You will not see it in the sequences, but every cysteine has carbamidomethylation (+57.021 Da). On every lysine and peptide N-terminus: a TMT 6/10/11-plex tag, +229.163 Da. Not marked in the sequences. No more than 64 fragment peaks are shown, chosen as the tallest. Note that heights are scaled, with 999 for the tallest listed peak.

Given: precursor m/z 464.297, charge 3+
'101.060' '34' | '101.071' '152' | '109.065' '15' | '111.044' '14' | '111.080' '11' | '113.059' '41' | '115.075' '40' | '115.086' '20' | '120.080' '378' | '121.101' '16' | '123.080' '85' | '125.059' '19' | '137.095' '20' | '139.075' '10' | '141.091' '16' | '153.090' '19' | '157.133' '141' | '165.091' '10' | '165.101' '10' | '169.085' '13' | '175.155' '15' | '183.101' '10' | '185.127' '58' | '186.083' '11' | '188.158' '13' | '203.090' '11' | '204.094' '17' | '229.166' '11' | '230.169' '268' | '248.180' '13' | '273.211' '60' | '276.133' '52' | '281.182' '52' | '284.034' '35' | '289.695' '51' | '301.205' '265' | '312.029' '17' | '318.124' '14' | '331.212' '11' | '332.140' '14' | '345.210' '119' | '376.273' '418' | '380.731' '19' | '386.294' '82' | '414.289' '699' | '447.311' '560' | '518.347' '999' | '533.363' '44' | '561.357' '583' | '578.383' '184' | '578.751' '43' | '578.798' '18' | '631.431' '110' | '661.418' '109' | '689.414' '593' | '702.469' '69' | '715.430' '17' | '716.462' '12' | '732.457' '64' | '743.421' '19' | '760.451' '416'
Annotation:
- y3+, 518.347
- b2+, 414.289
- b4+, 689.414
- b3+, 561.357
- y2+, 447.311
- y1+, 376.273
- b5+, 760.451
- Imm-F, 120.080
- cleaved tag, 230.169
- b1+, 301.205
- Imm-Q, 101.071
- int(AI-CO), 157.133
- y4+, 631.431
- a4+, 661.418
- a2+, 386.294
- y5+, 702.469
- a5+, 732.457
- a1+, 273.211
- int(AI), 185.127
- int(FQ), 276.133
- a3+, 533.363
- b5-NH3+, 743.421
Rank 1: AIFQAIAAK (confidence 0.99)
Modified residues: only the fixed ones; Molecular formula: C60[13C]8H113N13[15N]2O15; Matched intensity: 85%; Bonds covered: 8 of 8; From protein: 6-phosphogluconate dehydrogenase, decarboxylating (Pgd, Q9DCD0); Residues: 155-163; Order taken from the database: none

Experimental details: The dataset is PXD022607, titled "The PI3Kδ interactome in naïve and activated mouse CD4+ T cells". The sample is from Mus musculus. Digestion protease: trypsin. Run on Q Exactive Plus, fragmented with HCD.